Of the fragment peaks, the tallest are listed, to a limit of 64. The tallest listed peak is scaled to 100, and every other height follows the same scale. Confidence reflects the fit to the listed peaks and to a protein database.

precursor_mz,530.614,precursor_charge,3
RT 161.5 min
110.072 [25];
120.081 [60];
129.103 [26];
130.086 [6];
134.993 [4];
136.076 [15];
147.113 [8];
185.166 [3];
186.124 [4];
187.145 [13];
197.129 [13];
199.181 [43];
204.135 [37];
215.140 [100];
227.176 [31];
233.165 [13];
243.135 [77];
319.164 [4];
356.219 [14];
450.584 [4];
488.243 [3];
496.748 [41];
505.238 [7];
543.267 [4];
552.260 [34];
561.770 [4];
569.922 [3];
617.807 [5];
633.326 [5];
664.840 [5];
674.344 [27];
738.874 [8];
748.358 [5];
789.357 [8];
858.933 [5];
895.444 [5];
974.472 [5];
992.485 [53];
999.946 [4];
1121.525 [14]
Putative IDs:
#1 LQ[Deamidated]LLEPFDKWDGK (high, 99%)
Chemical formula: C75H112N16O22; Bonds covered: 12 of 12; Protein match: Aconitate hydratase, mitochondrial (Aco2, Q99KI0); Position in protein: 565-577; Neutral mass: 1588.820 Da
Interpreted peaks:
215.140 → a_2
243.135 → b_2
120.081 → imm(F)
992.485 → y_8
199.181 → internal LL-28
496.748 → y_8^2
204.135 → y_2
552.260 → y_9-18^2
227.176 → internal LL
674.344 → y_11^2
129.103 → y_1-18
356.219 → b_3
1121.525 → y_9
738.874 → y_12^2
789.357 → internal PFDKWD
147.113 → y_1
505.238 → y_4
130.086 → y_1-17
633.326 → y_5
748.358 → y_6
974.472 → y_8-18
617.807 → y_10^2
895.444 → y_7
186.124 → y_2-18
319.164 → y_3

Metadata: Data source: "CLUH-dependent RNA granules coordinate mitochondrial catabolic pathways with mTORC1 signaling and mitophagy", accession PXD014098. Derived from Mus musculus. Recorded for this sample: material: primary hepatocytes; genotype: liver-specific Cluh knockout. Protein cleavage by trypsin. Fragment spectra were generated by HCD and measured on Q Exactive.